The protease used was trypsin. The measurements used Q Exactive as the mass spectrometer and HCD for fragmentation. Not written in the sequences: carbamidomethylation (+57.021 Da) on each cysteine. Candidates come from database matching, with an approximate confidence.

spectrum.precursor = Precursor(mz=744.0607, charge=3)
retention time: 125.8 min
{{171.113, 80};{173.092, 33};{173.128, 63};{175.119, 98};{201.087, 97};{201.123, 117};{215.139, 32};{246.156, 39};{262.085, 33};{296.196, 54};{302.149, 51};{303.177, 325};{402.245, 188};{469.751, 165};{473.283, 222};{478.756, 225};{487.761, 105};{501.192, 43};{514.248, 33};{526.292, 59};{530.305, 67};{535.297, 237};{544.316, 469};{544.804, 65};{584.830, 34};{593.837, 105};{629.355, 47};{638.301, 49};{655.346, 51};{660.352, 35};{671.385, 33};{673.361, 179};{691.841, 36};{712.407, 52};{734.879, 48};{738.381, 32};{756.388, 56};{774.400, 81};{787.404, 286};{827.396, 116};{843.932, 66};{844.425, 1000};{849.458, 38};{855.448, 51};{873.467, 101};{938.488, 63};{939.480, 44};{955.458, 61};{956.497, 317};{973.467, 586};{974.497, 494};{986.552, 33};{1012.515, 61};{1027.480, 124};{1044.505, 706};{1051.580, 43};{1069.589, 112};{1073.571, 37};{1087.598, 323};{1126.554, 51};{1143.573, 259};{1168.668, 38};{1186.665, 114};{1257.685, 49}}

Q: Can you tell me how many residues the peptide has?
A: It contains 22 residues.

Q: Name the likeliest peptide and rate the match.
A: VTINKDTTTIVAEGNEAAVGAR
Confidence in the match: confident, 99%

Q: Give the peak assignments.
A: 175.119 y1; 246.156 y2; 303.177 y3; 402.245 y4; 473.283 y5; 544.316 y6; 673.361 y7; 787.404 y8; 844.425 y9; 973.467 y10; 1044.505 y11; 1143.573 y12; 201.123 b2; 873.467 b8; 487.761 b9++; 1087.598 b10; 1186.665 b11; 593.837 b11++; 629.355 b12++; 843.932 b16++; 655.346 y7-H2O; 827.396 y9-NH3; 955.458 y10-H2O; 1027.480 y11-NH3; 514.248 y11-NH3++; 1126.554 y12-NH3; 296.196 b3-H2O; 855.448 b8-H2O; 956.497 b9-H2O; 478.756 b9-H2O++; 1069.589 b10-H2O; 535.297 b10-H2O++; 584.830 b11-H2O++; 173.128 a2; 738.381 prec-NH3+++; 171.113 internal VA; 173.092 internal AE-CO; 201.087 internal AE; 215.139 internal TI

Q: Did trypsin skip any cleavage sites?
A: Missed cleavages: 1; C-terminal to K5.

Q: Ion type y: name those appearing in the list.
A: y1, y2, y3, y4, y5, y6, y7, y8, y9, y10, y11 and y12.